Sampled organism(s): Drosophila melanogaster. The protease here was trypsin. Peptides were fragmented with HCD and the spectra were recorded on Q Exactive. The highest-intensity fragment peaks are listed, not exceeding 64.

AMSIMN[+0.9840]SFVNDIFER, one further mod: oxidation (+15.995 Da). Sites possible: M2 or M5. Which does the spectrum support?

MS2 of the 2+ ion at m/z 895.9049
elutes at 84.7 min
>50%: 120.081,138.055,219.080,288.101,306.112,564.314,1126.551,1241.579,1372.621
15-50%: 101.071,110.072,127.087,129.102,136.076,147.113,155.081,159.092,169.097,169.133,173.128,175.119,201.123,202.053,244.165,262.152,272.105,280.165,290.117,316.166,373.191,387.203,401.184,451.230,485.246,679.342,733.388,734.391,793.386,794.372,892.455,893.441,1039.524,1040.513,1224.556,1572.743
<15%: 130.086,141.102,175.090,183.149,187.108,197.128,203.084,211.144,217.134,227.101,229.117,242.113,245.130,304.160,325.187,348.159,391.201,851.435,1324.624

The modification is placed on M2, which gives AM[+15.9949]SIMN[+0.9840]SFVNDIFER. Localization to M2 is in line with b(2) at 219.080, b(3) at 306.112 and y(11) at 1372.621; localization to M5 is not.

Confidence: 0.99
Ions assigned: {"120.081": "immonium F", "155.081": "b(2)-CH4SO", "173.128": "SI-CO internal", "175.119": "y(1)", "201.123": "SI internal", "219.080": "b(2)", "229.117": "DI internal", "242.113": "b(3)-CH4SO", "245.130": "IM internal", "288.101": "b(3)-H2O", "304.160": "y(2)", "306.112": "b(3)", "348.159": "M[+15.9949]SI internal", "401.184": "b(4)-H2O", "451.230": "y(3)", "564.314": "y(4)", "679.342": "y(5)", "793.386": "y(6)", "892.455": "y(7)", "1039.524": "y(8)", "1126.551": "y(9)", "1224.556": "y(10)-NH3", "1241.579": "y(10)", "1372.621": "y(11)", "1572.743": "y(13)"}